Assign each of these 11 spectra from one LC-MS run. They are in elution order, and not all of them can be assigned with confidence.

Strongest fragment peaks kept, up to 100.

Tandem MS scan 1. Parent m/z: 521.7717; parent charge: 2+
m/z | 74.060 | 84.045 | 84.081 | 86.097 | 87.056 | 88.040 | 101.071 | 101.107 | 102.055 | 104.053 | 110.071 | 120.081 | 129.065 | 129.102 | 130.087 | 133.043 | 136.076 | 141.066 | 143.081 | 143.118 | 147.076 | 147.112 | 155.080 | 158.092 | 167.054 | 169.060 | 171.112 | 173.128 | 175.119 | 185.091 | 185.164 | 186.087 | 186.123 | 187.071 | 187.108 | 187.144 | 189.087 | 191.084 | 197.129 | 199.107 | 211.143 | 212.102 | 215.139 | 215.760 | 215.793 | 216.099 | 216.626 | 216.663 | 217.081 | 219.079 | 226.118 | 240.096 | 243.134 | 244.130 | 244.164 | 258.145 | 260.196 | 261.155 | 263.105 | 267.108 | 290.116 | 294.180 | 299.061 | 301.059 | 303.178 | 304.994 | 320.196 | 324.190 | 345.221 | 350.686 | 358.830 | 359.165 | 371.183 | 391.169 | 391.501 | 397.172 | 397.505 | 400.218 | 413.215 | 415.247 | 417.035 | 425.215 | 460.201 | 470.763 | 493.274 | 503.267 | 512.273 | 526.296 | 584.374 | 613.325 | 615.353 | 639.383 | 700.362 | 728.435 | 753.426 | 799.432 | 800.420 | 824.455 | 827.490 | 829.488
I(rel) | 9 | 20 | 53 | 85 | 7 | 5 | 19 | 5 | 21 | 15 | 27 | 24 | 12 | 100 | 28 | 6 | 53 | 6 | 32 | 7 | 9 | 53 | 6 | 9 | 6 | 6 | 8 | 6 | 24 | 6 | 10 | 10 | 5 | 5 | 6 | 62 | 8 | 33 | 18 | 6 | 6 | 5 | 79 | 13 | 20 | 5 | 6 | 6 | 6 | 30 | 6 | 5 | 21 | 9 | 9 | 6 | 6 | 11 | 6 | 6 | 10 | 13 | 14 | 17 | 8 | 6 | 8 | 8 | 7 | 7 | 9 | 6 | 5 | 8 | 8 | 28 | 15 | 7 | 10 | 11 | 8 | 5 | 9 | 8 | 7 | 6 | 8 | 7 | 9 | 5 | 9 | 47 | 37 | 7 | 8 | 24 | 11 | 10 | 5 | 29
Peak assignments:
mz,ion
84.045,imm(Q-NH3)
84.081,imm(K-NH3)
87.056,imm(N)
101.071,imm(Q)
101.107,imm(K)
104.053,imm(M)
129.102,y1-H2O
130.087,y1-NH3
147.112,y1
191.084,a2
219.079,b2
290.116,b3
320.196,y6++
639.383,y6
753.426,y7
824.455,y8
Leading candidate: SMANPPQAVK, probable, 90%

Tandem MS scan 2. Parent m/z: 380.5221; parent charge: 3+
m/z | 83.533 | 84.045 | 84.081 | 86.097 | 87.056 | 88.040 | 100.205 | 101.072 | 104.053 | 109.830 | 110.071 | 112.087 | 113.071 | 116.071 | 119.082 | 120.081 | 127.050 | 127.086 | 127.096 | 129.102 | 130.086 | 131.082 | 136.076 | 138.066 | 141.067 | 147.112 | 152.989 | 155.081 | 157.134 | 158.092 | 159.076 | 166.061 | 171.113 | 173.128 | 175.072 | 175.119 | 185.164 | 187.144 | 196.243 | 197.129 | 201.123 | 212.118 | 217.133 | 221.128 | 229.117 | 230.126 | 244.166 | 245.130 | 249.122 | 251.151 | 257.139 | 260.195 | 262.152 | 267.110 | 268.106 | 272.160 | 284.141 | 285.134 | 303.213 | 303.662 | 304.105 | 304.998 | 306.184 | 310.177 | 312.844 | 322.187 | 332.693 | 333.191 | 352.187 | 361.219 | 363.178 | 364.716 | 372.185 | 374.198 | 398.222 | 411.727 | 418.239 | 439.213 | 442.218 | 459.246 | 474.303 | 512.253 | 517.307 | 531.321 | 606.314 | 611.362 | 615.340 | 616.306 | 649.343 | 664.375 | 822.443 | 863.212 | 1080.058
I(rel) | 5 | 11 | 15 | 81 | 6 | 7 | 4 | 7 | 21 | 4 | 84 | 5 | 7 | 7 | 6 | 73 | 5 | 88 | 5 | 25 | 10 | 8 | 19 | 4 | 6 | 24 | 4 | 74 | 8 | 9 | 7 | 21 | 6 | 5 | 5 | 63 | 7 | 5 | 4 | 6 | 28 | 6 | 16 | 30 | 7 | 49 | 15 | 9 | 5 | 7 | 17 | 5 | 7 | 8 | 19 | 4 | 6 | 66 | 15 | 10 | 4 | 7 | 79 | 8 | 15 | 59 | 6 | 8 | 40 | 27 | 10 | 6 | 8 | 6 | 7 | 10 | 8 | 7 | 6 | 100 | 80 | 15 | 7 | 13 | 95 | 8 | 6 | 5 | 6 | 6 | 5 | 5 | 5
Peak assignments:
mz,ion
84.045,imm(E-H2O)
84.081,imm(K-NH3)
88.040,imm(D)
104.053,imm(M)
112.087,imm(R-NH3)
120.081,imm(F)
158.092,y1-NH3
159.076,a2
175.119,y1
303.213,y2
332.693,y5++
411.727,y7++
418.239,y3
517.307,y4
664.375,y5
822.443,y7
Leading candidate: EGMSAFVDKR, probable, 90%

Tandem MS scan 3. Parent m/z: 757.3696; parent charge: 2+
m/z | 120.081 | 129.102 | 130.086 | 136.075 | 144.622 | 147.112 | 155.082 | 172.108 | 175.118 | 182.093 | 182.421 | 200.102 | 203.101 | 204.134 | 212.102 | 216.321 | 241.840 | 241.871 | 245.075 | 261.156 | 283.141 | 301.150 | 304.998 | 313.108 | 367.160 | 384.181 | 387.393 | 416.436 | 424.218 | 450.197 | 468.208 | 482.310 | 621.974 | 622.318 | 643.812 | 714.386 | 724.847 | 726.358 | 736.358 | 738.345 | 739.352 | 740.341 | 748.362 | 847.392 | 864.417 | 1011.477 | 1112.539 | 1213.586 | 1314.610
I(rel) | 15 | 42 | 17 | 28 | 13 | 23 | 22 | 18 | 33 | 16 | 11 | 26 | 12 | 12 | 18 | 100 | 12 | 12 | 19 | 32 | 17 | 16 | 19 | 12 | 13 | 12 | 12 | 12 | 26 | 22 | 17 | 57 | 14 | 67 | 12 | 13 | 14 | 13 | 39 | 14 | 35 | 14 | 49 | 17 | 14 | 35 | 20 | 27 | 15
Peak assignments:
mz,ion
120.081,imm(F)
129.102,y1-H2O
130.086,y1-NH3
136.075,imm(Y)
147.112,y1
172.108,a2
182.093,b2-H2O
200.102,b2
203.101,internal-TT
204.134,y2
212.102,internal-NP
261.156,y3
283.141,b3-H2O
301.150,b3
384.181,b4-H2O
424.218,y4
622.318,y6
736.358,y7
748.362,prec-H2O++
847.392,y8-NH3
864.417,y8
1011.477,y9
1112.539,y10
1213.586,y11
1314.610,y12
Leading candidate: QATTTFQNPTYGGK, confident, 99%

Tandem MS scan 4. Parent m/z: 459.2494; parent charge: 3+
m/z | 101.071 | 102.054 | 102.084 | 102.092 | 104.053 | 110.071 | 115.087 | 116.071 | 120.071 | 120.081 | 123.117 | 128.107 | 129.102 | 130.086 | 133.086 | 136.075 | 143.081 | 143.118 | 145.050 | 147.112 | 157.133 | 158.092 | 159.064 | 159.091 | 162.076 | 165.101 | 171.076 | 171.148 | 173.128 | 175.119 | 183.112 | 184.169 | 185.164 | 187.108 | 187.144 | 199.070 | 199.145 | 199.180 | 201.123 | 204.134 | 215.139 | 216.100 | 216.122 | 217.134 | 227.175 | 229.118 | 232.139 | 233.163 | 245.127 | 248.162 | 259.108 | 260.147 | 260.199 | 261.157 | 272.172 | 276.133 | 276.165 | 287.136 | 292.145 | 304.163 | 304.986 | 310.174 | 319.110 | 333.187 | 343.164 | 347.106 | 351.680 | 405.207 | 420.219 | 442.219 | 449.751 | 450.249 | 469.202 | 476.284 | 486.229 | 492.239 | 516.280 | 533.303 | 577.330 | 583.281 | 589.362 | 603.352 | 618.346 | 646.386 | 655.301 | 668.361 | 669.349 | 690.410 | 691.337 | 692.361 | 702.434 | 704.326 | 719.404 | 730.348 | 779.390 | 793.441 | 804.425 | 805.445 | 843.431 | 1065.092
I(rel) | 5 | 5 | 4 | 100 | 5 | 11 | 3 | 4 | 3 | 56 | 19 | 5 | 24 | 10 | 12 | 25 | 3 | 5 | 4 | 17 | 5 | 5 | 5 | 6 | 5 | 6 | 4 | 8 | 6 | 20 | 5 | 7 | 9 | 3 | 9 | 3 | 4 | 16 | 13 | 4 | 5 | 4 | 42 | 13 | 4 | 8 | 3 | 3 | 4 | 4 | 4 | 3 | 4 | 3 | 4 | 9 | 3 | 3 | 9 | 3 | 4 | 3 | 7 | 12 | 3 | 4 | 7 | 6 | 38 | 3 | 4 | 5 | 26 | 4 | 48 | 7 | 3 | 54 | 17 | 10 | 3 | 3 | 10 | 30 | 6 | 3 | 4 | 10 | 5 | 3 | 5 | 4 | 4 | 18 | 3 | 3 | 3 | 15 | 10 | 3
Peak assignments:
mz,ion
120.081,imm(F)
158.092,y1-NH3
175.119,y1
276.165,y2
292.145,b6++
333.187,y3
420.219,y4
469.202,b5-NH3
486.229,b5
516.280,y5-NH3
533.303,y5
583.281,b6
646.386,y6
730.348,b7
843.431,b8
Leading candidate: KGDANPFILSGTR, confident, 99%

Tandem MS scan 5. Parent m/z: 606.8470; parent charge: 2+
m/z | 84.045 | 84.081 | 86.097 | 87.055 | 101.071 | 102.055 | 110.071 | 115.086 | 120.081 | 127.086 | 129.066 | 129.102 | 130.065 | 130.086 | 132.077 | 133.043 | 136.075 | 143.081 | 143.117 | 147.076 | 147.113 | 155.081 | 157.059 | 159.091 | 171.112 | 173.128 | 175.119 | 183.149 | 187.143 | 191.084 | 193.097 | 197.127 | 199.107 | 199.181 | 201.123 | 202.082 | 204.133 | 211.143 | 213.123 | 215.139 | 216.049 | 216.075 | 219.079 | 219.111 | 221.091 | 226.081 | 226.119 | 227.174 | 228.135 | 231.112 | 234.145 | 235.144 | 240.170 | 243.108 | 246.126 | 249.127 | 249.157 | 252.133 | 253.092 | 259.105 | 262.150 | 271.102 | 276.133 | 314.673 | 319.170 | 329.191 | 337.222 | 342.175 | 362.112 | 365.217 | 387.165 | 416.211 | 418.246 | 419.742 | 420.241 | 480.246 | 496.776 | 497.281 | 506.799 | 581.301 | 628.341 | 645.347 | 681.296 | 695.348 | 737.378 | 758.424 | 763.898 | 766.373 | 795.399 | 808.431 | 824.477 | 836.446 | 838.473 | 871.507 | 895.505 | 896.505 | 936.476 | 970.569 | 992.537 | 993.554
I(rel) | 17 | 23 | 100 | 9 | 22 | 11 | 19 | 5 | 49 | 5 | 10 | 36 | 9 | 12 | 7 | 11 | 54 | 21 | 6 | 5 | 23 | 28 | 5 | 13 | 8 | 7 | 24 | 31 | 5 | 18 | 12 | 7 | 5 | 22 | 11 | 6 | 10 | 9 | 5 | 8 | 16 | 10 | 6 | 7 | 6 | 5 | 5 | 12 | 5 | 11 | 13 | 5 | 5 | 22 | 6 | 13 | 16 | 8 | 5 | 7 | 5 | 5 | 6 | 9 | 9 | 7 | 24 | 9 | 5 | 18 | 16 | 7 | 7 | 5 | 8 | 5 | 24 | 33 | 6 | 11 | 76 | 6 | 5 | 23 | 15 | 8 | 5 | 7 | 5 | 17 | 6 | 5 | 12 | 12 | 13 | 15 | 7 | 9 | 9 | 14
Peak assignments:
mz,ion
84.045,imm(Q-NH3)
86.097,imm(L/I)
87.055,a1
101.071,imm(Q)
110.071,imm(H)
120.081,imm(F)
175.119,y1
226.081,b2-NH3
243.108,b2
262.150,y2
342.175,b3
497.281,internal-IFVH
645.347,y5
758.424,y6
871.507,y7
970.569,y8
Leading candidate: NQVLIFVHSR, confident, 99%

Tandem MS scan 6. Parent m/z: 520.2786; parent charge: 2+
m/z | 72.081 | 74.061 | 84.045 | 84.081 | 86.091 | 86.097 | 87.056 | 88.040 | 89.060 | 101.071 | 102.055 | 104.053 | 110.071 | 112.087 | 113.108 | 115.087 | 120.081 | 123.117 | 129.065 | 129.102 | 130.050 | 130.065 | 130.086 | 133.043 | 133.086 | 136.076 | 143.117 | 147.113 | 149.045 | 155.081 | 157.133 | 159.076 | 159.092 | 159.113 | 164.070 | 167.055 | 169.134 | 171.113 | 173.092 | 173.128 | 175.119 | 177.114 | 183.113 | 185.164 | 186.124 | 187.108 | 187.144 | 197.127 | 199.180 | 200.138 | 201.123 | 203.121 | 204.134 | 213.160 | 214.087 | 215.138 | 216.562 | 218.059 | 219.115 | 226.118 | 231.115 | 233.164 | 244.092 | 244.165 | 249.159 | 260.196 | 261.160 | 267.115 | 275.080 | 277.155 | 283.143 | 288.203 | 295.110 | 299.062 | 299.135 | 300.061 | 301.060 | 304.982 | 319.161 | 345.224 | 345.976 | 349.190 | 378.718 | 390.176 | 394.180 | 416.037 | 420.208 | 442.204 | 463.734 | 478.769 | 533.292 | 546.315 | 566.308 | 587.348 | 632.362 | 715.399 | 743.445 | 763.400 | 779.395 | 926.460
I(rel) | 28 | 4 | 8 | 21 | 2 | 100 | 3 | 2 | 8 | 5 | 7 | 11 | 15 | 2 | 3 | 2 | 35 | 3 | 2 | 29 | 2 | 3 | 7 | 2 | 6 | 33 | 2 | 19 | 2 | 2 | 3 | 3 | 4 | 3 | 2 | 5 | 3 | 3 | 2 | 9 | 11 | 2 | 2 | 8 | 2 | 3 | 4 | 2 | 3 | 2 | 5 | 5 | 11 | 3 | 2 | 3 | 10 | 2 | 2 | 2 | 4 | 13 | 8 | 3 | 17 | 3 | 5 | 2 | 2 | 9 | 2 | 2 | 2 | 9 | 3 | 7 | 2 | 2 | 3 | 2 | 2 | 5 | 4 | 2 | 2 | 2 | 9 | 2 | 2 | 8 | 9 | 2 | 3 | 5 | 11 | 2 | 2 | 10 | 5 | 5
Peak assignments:
mz,ion
72.081,imm(V)
74.061,imm(T)
84.081,imm(K-NH3)
86.097,imm(L/I)
88.040,imm(D)
104.053,imm(M)
120.081,imm(F)
129.102,y1-H2O
130.086,y1-NH3
147.113,y1
185.164,internal-VI-CO
186.124,y2-H2O
187.108,y2-NH3
187.144,internal-IT-CO
197.127,internal-IT-H2O
204.134,y2
213.160,internal-VI
215.138,internal-IT
233.164,a2
261.160,b2
267.115,internal-FM(+15.99)-CO
295.110,internal-FM(+15.99)
319.161,y3
394.180,internal-FM(+15.99)V
420.208,y4
463.734,y8++
533.292,y5
632.362,y6
715.399,y7-CH4SO
779.395,y7
926.460,y8
Leading candidate: IFM(+15.99)VITDGK, confident, 99%

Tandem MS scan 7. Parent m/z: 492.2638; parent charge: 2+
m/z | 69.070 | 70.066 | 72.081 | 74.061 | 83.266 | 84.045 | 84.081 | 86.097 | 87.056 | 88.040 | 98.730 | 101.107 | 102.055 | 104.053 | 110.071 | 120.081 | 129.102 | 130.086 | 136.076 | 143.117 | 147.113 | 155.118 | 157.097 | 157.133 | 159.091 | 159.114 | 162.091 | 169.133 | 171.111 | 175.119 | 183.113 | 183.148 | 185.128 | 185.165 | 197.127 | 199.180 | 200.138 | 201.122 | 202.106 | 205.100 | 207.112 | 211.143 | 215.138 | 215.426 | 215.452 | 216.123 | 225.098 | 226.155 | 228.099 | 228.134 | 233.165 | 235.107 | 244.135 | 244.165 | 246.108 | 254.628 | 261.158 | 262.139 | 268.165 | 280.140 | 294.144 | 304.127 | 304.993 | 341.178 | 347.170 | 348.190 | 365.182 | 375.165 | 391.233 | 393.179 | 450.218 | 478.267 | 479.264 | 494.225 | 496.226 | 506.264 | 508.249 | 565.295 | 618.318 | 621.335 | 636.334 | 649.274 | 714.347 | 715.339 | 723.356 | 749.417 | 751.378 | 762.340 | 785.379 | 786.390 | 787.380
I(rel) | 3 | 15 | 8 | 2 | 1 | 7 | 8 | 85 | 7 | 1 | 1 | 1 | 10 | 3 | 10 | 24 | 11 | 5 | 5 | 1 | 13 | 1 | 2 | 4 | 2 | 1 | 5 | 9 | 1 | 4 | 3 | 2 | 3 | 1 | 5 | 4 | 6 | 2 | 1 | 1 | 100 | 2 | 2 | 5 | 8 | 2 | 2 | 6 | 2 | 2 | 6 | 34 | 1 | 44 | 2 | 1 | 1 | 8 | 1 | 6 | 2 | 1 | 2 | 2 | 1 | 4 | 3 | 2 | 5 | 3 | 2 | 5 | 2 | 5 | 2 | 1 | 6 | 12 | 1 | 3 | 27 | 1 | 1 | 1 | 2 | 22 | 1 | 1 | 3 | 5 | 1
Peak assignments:
mz,ion
72.081,imm(V)
84.045,imm(E-H2O)
84.081,imm(K-NH3)
86.097,imm(L/I)
87.056,imm(N)
101.107,imm(K)
102.055,imm(E)
120.081,imm(F)
129.102,y1-H2O
130.086,y1-NH3
147.113,y1
207.112,a2
235.107,b2
261.158,y2
348.190,b3
618.318,y5-H2O
636.334,y5
749.417,y6
Leading candidate: SFLVFENK, likely, 70%

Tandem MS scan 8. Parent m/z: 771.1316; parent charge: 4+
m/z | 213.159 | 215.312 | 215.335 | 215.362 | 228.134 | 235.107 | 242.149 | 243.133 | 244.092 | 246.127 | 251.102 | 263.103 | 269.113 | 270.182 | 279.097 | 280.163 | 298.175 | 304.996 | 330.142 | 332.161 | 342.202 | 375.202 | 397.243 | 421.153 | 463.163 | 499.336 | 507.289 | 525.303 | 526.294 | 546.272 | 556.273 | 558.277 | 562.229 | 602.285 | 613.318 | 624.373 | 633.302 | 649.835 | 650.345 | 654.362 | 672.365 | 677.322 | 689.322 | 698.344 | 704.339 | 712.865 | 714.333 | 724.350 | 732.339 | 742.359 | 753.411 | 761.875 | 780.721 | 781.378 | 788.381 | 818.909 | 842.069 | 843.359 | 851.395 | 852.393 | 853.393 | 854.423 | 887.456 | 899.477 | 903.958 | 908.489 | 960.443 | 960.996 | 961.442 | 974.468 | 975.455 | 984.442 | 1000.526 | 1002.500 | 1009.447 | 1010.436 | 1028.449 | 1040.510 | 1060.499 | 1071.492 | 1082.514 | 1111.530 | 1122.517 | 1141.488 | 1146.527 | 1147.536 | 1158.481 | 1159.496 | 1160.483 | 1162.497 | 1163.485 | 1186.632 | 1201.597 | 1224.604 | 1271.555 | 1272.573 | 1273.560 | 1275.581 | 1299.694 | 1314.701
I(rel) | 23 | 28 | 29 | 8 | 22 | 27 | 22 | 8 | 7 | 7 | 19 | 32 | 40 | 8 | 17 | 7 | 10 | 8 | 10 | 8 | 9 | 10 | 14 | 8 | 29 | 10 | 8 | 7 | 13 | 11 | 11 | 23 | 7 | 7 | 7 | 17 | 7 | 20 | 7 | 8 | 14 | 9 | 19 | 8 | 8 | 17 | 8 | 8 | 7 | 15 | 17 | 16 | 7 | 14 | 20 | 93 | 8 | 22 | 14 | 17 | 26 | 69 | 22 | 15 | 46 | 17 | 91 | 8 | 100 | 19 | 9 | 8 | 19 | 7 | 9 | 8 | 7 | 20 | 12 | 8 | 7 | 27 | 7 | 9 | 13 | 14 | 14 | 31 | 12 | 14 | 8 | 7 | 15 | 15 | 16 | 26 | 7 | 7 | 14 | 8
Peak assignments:
mz,ion
213.159,b2
342.202,b3
421.153,internal-PYC(+57.02)
499.336,y4
546.272,y14+++
556.273,y9++
558.277,b5
633.302,internal-PYC(+57.02)IV
704.339,internal-PYC(+57.02)IVA
712.865,y12++
724.350,b7-H2O
742.359,b7
761.875,y13-NH3++
780.721,y20+++
818.909,y14++
842.069,y22+++
854.423,y15++
903.958,y16++
974.468,y8
1040.510,y18++
1111.530,y9
1162.497,b10
1224.604,y10
1275.581,b11
Leading candidate: VIETDPSPYC(+57.02)IVAPDTVIHC(+57.02)EGEPVKR, confident, 99%

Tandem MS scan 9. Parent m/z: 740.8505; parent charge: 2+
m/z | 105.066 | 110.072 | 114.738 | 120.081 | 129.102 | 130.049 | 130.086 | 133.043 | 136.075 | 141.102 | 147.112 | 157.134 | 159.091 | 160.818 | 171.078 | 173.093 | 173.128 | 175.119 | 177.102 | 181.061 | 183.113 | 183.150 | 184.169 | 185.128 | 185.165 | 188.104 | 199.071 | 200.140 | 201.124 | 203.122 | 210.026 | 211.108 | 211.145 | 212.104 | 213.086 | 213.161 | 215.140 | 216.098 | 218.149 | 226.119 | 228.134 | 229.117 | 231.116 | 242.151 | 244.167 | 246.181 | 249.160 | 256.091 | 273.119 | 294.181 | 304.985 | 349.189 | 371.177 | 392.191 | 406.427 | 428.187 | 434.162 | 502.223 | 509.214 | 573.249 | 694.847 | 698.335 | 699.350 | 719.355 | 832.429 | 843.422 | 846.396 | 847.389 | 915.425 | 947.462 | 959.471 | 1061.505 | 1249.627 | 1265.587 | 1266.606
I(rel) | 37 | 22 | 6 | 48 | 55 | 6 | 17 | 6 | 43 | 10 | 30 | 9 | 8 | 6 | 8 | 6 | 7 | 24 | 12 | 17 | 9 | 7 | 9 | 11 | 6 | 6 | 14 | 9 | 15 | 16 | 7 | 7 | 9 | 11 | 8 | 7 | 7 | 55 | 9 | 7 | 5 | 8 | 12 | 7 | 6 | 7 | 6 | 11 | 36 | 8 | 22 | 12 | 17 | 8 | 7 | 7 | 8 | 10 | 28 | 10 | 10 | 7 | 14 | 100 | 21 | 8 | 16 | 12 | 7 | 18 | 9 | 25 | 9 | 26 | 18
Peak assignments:
mz,ion
120.081,imm(F)
129.102,y1-H2O
130.086,y1-NH3
133.043,imm(C(cam))
147.112,y1
188.104,a2
199.071,b2-NH3
201.124,y2-NH3
211.145,internal-LP
216.098,b2
218.149,y2
229.117,internal-DL
256.091,b3-NH3
273.119,b3
349.189,y3
434.162,internal-GFND
509.214,y4
573.249,internal-PIC(+57.02)MA
719.355,y6
832.429,y7
947.462,y8
1061.505,y9
1265.587,y11
Leading candidate: SQGFNDLPIC(+57.02)MAK, confident, 99%

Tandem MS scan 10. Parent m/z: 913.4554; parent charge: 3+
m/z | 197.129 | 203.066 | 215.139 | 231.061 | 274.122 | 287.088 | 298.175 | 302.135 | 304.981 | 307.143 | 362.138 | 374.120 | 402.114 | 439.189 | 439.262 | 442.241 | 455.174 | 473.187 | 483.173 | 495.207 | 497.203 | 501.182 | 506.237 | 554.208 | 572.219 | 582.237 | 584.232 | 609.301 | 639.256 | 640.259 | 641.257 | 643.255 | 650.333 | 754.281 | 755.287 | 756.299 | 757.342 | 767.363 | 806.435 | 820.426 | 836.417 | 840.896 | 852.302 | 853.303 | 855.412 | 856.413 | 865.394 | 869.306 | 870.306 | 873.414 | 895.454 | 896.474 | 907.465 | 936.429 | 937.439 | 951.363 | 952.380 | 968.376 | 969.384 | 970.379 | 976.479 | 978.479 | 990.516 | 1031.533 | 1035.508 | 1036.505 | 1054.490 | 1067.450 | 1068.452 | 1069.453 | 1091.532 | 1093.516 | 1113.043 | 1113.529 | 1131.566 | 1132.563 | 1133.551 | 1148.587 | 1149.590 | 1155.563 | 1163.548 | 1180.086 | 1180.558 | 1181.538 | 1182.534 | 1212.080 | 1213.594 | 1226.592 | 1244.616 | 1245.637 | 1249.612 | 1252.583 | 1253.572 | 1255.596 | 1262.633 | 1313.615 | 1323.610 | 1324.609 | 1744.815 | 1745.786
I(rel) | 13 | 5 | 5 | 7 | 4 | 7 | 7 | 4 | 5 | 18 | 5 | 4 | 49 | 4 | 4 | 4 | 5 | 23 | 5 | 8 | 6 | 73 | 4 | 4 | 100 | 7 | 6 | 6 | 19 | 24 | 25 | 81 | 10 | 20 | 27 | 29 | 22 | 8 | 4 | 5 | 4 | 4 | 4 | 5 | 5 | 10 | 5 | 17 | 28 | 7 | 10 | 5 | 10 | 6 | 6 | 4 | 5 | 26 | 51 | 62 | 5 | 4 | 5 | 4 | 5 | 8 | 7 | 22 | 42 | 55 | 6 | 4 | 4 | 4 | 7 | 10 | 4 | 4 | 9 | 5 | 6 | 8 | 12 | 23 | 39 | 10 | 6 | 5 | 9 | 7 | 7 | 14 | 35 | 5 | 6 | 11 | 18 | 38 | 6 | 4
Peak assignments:
mz,ion
197.129,b2-H2O
215.139,b2
298.175,b3-H2O
650.333,y5
820.426,y7
907.465,y8
1036.505,y9-H2O
1054.490,y9
1113.043,y20++
1131.566,y21-CH4SO++
1155.563,y10
1163.548,y21++
1180.086,y22-CH4SO++
1212.080,y22++
1213.594,b11
1226.592,y11
1262.633,y23++
1313.615,y12
Leading candidate: LTTPTYGDLNHLVSATM(+15.99)SGITTC(+57.02)LR, probable, 90%

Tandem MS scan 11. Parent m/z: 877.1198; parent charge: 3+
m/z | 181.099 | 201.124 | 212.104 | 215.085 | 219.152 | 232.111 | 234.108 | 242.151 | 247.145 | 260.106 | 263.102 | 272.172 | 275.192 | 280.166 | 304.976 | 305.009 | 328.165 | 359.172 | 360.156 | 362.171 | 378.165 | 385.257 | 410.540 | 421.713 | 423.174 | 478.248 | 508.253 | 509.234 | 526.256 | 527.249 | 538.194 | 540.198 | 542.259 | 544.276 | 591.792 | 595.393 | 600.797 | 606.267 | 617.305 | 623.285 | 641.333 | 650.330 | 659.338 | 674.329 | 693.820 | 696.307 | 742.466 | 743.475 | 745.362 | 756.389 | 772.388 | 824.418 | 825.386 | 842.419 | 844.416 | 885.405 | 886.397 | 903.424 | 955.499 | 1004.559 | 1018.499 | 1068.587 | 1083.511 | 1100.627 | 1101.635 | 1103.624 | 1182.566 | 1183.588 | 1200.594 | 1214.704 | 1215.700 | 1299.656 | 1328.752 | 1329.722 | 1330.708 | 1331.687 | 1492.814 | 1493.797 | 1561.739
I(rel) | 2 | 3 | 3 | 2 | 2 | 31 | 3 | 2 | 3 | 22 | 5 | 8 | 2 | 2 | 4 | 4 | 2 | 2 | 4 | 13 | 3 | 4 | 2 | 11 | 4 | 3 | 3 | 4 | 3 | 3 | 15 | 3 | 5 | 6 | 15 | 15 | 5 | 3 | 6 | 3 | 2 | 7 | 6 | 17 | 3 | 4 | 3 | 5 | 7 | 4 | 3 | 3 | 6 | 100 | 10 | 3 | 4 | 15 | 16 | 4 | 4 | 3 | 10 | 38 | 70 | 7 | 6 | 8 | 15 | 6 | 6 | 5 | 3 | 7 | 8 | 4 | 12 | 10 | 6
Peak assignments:
mz,ion
359.172,internal-NPF
360.156,internal-PFD
362.171,internal-VFD
421.713,y8++
478.248,y9++
526.256,b6-H2O
527.249,b6-NH3
544.276,b6
617.305,y5
641.333,b7
659.338,internal-PTVVFD
674.329,y6
745.362,y7
756.389,y14-NH3++
825.386,y8-NH3
842.419,y8
885.405,b9-H2O
886.397,b9-NH3
903.424,b9
955.499,y9
1068.587,y10
1083.511,b11-H2O
1182.566,b12-H2O
1200.594,b12
1299.656,b13
1330.708,y12
1561.739,b15
Leading candidate: VAGTTNPFDPTVVFDIIPAGPNC(+57.02)VK, probable, 90%

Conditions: Proteolysis: trypsin. MS/MS on Q Exactive HF-X, fragmentation by HCD.